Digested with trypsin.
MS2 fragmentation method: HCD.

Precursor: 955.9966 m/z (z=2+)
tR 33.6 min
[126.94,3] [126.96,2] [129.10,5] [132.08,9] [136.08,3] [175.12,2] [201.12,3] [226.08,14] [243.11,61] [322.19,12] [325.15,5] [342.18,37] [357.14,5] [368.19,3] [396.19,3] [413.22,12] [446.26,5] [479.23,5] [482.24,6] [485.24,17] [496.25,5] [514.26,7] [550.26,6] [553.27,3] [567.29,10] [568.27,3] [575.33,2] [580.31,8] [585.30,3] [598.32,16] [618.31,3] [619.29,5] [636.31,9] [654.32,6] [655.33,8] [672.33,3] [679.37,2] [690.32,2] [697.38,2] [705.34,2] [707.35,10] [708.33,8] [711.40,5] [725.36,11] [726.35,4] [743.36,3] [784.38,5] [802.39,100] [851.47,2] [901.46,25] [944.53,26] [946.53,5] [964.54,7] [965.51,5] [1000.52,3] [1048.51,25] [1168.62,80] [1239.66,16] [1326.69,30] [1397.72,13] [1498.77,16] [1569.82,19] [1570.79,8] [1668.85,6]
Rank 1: NQVATASAPAVVPSGDKIGE
P(correct): 0.99
Modified residues: none; Molecular formula: C81H135N23O30; Intensity explained: 73%; Bond coverage: 13 of 19; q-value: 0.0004
Peak assignments: [(226.08, "b2-NH3"), (243.11, "b2"), (325.15, "b3-NH3"), (342.18, "b3"), (357.14, "internal PSGD"), (396.19, "b4-NH3"), (413.22, "b4"), (446.26, "y4"), (485.24, "internal PSGDK"), (496.25, "b5-H2O"), (514.26, "b5"), (567.29, "b6-H2O"), (568.27, "b6-NH3"), (585.30, "b6"), (598.32, "internal PSGDKI"), (618.31, "y6"), (654.32, "b7-H2O"), (655.33, "y14-NH3(2+)"), (672.33, "b7"), (705.34, "y7"), (725.36, "b8-H2O"), (726.35, "b8-NH3"), (743.36, "b8"), (784.38, "y8-H2O"), (802.39, "y8"), (901.46, "y9"), (1000.52, "y10"), (1168.62, "y12"), (1239.66, "y13"), (1326.69, "y14"), (1397.72, "y15"), (1498.77, "y16"), (1569.82, "y17")]